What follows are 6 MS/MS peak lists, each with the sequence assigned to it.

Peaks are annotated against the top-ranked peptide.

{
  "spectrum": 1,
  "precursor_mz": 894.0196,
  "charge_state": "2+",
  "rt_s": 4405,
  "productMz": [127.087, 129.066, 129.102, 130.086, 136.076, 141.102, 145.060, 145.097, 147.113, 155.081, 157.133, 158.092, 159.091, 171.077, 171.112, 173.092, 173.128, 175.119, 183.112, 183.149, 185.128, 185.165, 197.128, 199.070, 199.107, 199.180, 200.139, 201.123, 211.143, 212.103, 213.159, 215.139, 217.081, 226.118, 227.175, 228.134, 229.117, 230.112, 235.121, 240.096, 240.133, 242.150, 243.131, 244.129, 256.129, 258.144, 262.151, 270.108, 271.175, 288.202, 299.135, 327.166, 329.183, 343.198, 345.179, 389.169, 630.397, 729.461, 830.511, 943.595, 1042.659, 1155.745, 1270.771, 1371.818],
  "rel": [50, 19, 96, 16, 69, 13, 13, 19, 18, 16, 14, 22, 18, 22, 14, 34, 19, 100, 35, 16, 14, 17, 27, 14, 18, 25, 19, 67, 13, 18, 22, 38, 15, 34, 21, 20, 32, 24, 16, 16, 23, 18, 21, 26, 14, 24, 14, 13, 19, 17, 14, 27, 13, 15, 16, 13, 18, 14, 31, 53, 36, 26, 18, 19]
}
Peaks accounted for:
- 145.060: b2
- 158.092: y1-17
- 175.119: y1
- 226.118: b3-18
- 240.133: int. GVT-18
- 244.129: b3
- 258.144: int. GVT
- 271.175: y2-17
- 288.202: y2
- 327.166: b4-18
- 329.183: int. VTQ
- 343.198: int. TQI
- 345.179: b4
- 389.169: int. TATD
- 630.397: y5
- 729.461: y6
- 830.511: y7
- 943.595: y8
- 1042.659: y9
- 1155.745: y10
- 1270.771: y11
- 1371.818: y12
Best hit: SGVTATDLVLTVTQILR
Est. probability: 99%
Close rivals: none in contention

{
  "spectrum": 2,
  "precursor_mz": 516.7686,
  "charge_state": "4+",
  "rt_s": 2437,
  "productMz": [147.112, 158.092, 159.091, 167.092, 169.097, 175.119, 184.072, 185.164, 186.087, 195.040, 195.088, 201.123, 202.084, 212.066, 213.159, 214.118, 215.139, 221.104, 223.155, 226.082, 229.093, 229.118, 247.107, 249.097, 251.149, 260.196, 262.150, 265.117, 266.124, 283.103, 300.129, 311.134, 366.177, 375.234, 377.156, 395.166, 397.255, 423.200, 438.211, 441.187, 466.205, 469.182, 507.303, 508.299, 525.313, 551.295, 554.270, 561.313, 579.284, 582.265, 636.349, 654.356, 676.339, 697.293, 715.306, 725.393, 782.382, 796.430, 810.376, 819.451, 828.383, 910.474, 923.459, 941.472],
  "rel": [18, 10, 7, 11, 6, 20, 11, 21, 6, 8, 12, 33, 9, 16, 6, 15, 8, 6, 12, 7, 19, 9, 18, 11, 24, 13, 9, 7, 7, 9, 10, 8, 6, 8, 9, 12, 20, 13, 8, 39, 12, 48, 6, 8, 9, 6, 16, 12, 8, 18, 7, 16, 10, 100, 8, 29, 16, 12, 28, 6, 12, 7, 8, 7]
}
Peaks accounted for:
- 147.112: y1
- 158.092: int. NA-28
- 167.092: int. GH-28
- 185.164: int. LV-28
- 186.087: int. NA
- 195.088: int. GH
- 201.123: int. ID-28
- 213.159: int. LV
- 214.118: int. VN
- 223.155: int. HI-28
- 229.093: int. NN
- 229.118: int. ID
- 251.149: int. HI
- 260.196: y2
- 265.117: a2
- 266.124: int. QH
- 300.129: int. NNA
- 366.177: int. HID
- 377.156: int. EQH-18
- 395.166: int. EQH
- 397.255: y3
- 423.200: int. GHID
- 466.205: int. AEQH
- 469.182: b4-18
- 507.303: y4-18
- 525.313: y4
- 582.265: b5-18
- 636.349: y5-18
- 654.356: y5
- 697.293: b6-18
- 715.306: b6
- 725.393: y6
- 796.430: y7
- 810.376: b7-18
- 828.383: b7
- 910.474: y8
- 923.459: b8-18
- 941.472: b8
Best hit: EYGHIDILVNNAAEQHLK
Est. probability: 99%
Close rivals: none in contention

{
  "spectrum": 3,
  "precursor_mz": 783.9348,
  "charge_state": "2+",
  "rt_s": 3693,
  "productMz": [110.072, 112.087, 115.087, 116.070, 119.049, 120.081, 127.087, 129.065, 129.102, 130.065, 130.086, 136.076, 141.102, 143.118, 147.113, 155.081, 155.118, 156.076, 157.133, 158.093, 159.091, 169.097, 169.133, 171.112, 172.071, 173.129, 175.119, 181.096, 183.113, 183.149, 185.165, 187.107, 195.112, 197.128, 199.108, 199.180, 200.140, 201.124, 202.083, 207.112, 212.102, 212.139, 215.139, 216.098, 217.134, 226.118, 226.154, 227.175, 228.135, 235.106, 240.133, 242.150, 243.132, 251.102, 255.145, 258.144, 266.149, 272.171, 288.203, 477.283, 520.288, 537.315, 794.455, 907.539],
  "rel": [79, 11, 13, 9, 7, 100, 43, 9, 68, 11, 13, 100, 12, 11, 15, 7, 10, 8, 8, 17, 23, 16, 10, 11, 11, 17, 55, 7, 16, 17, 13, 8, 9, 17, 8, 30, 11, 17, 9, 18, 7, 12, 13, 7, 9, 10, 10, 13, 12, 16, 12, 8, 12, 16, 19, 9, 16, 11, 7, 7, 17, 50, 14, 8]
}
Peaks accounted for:
- 112.087: imm(R-17)
- 120.081: imm(F)
- 158.093: y1-17
- 175.119: y1
- 199.180: a2
- 227.175: b2
- 240.133: int. LSG-18
- 255.145: y2-17
- 258.144: int. LSG
- 266.149: int. PPA
- 272.171: y2
- 520.288: y5-17
- 537.315: y5
- 794.455: y8
- 907.539: y9
Best hit: LLGNFDLSGIPPAPR
Est. probability: 90%
Close rivals: none in contention

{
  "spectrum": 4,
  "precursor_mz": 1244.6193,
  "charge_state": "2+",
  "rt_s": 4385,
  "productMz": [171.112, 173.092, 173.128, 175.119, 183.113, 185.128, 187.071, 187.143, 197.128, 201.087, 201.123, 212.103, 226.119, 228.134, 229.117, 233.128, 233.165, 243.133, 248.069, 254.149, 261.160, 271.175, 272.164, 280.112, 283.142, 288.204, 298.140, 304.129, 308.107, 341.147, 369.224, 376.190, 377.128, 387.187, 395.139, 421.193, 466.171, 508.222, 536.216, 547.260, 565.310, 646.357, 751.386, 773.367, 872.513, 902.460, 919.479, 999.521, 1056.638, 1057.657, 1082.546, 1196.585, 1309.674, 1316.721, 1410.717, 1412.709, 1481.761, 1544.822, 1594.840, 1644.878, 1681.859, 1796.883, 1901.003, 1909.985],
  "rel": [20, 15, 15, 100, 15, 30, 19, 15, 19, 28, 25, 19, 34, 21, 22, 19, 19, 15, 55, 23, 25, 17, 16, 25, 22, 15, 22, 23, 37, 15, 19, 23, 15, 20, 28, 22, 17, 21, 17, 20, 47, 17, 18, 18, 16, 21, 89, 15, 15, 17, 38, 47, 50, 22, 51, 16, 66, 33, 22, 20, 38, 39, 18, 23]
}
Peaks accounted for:
- 171.112: int. GL
- 173.092: int. AT
- 173.128: int. SL-28
- 175.119: y1
- 183.113: int. SL-18
- 185.128: b2
- 201.123: int. SL
- 228.134: int. LN
- 229.117: int. LD
- 233.165: int. FL-28
- 248.069: int. SC(cam)
- 254.149: b3-18
- 261.160: int. FL
- 271.175: y2-17
- 272.164: b3
- 280.112: int. C(cam)F-28
- 288.204: y2
- 308.107: int. C(cam)F
- 376.190: int. FLD
- 377.128: int. SC(cam)F-18
- 387.187: int. DSLA
- 395.139: int. SC(cam)F
- 421.193: int. C(cam)FL
- 508.222: int. SC(cam)FL
- 536.216: int. C(cam)FLD
- 565.310: y5
- 751.386: y6
- 902.460: y8-17
- 919.479: y8
- 1082.546: y9
- 1196.585: y10
- 1309.674: y11
- 1410.717: y12
- 1481.761: y13
- 1594.840: y14
- 1681.859: y15
- 1796.883: y16
- 1909.985: y17
Best hit: LASC(cam)FLDSLATLNYPAWGYGLR
Est. probability: 99%
Close rivals: none in contention

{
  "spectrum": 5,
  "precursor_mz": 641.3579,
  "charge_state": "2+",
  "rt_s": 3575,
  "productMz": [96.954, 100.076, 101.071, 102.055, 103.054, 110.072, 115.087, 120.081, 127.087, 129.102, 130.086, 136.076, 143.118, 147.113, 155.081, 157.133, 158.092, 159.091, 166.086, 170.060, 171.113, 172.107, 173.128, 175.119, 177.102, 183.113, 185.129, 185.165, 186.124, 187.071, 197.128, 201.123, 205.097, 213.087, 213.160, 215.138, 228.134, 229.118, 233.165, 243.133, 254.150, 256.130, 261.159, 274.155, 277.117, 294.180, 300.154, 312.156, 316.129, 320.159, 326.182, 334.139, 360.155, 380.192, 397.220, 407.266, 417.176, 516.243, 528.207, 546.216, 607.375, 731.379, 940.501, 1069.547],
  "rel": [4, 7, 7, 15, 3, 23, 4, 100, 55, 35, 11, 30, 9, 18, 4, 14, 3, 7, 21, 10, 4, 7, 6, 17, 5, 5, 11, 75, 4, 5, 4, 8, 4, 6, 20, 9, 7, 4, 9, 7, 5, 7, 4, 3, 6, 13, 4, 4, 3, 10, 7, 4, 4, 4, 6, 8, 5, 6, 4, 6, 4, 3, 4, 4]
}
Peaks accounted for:
- 102.055: imm(E)
- 120.081: imm(F)
- 129.102: y1-18
- 130.086: y1-17
- 147.113: y1
- 185.165: a2
- 213.160: b2
- 294.180: y2
- 300.154: int. IEG
- 316.129: int. EGF-18
- 334.139: int. EGF
- 407.266: y3
- 607.375: y5
- 940.501: y8
- 1069.547: y9
Best hit: VIEGFETVLFK
Est. probability: 99%
Close rivals: none in contention

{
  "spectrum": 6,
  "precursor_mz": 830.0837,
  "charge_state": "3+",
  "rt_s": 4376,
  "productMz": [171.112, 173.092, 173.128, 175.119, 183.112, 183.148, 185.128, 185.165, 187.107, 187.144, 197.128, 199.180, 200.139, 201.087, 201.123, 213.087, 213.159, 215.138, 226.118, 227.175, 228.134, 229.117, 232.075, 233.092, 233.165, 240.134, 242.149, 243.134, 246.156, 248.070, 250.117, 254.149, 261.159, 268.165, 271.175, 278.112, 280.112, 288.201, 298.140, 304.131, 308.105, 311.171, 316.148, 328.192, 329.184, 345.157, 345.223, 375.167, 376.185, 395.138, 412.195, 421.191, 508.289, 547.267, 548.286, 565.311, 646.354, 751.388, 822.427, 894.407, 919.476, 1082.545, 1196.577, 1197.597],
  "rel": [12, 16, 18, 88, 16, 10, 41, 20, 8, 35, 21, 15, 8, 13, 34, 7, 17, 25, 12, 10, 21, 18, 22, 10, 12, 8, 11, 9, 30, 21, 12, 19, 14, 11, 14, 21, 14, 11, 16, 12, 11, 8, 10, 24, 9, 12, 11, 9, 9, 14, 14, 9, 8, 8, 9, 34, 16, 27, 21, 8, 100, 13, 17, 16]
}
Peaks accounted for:
- 175.119: y1
- 185.128: b2
- 254.149: b3-18
- 271.175: y2-17
- 278.112: int. GYG
- 288.201: y2
- 298.140: int. LDS-18
- 311.171: int. TLN-18
- 316.148: int. LDS
- 328.192: y3-17
- 329.184: int. TLN
- 345.223: y3
- 375.167: int. NYP
- 376.185: int. FLD
- 395.138: int. SC(cam)F
- 412.195: int. PAWG
- 421.191: int. C(cam)FL
- 508.289: y4
- 548.286: y5-17
- 565.311: y5
- 751.388: y6
- 822.427: y7
- 894.407: b8
- 919.476: y8
- 1082.545: y9
- 1196.577: y10
Best hit: LASC(cam)FLDSLATLNYPAWGYGLR
Est. probability: 99%
Close rivals: none in contention

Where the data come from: Proteolytic enzyme: trypsin. The data were collected using HCD fragmentation.